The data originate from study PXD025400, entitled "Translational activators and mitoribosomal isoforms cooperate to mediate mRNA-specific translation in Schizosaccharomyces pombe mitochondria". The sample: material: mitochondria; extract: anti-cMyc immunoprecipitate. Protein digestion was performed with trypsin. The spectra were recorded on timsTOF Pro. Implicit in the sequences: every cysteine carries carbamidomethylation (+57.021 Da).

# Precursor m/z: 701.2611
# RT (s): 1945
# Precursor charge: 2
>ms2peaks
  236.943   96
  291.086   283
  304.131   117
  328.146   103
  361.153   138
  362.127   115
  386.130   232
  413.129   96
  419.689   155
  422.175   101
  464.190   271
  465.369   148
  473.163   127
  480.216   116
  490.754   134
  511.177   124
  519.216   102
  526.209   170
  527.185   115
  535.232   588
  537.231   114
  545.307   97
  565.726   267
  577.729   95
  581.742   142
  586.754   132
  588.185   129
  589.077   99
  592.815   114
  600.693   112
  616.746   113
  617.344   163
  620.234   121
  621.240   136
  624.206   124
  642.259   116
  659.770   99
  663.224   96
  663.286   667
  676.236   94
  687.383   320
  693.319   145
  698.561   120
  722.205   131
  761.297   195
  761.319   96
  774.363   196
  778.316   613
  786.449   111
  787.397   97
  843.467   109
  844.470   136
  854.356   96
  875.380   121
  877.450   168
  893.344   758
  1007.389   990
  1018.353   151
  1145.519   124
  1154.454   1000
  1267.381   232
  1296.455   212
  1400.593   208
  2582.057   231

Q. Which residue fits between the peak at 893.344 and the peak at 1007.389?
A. The residue matching the gap of 114.045 is asparagine (N), residue mass 114.043.

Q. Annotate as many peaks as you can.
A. 464.190: y3, 535.232: y4, 663.286: y5, 778.316: y6, 893.344: y7, 1007.389: y8, 1154.454: y9, 577.729: y9++, 624.206: b5, 761.297: y6-NH3, 1296.455: y10-H2O, 722.205: b6-NH3, 473.163: internal NDDQ

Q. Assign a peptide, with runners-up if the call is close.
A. SCFNDDQACER - almost certain

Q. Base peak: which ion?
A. At m/z 1154.454 the ion is y9, which denotes the last 9 residues (FNDDQACER), charge 1+.

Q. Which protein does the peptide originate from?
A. Septation protein imp2 (imp2, Q10199), residues 246 to 256.

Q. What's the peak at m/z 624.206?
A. m/z 624.206 is b5: the first 5 residues (SCFND), charge 1+.

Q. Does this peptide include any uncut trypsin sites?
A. None were missed.